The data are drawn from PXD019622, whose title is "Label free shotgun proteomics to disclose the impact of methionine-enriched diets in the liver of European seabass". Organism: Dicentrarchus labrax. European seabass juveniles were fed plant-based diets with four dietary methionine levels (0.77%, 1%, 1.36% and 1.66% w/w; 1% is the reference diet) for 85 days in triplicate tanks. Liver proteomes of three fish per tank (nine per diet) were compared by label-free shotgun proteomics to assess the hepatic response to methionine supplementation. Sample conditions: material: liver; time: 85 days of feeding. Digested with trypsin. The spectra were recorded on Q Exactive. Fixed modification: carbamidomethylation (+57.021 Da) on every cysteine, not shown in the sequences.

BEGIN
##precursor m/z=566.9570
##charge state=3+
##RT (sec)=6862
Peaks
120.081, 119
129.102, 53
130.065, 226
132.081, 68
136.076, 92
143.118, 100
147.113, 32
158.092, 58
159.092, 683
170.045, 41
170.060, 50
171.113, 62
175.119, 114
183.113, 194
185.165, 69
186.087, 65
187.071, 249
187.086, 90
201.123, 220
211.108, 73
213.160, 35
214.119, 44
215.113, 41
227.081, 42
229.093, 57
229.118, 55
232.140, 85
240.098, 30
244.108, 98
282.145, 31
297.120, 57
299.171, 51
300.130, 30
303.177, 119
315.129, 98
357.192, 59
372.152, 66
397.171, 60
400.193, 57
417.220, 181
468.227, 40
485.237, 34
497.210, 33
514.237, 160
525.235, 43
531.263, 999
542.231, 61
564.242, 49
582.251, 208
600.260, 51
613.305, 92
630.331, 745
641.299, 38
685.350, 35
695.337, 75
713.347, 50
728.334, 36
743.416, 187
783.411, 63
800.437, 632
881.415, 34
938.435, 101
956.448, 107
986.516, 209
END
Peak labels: 175.119 y1 +R, 232.140 y2 +G, 303.177 y3 +A, 417.220 y4 +N, 531.263 y5 +N, 630.331 y6 +V, 743.416 y7 +L, 800.437 y8 +G, 986.516 y9 +W, 229.118 b2 +EV, 600.260 b6, 713.347 b7 +L, 956.448 b9 +WG, 158.092 y1-17, 215.113 y2-17, 400.193 y4-17, 514.237 y5-17, 613.305 y6-17, 783.411 y8-17, 211.108 b2-18, 397.171 b4-18, 525.235 b5-18, 582.251 b6-18, 695.337 b7-18, 881.415 b8-18, 938.435 b9-18, 201.123 a2, 685.350 a7, 143.118 int GL-28, 171.113 int GL, 185.165 int LV-28, 186.087 int QG, 187.071 int GE, 213.160 int LV, 214.119 int VN, 229.093 int NN, 244.108 int WG, 297.120 int GEQ-18, 299.171 int QGL, 300.130 int NNA, 315.129 int GEQ, 357.192 int GLW, 372.152 int GEQG, 159.092 immonium W
Ranked matches:
  EVGEQGLWGLVNNAGR | very strong, 99%
PTMs: none | Precursor error: +0.4 ppm | Species: Dicentrarchus labrax | Neutral mass: 1697.849 Da | Order taken from the database: E1-V2, G3-G6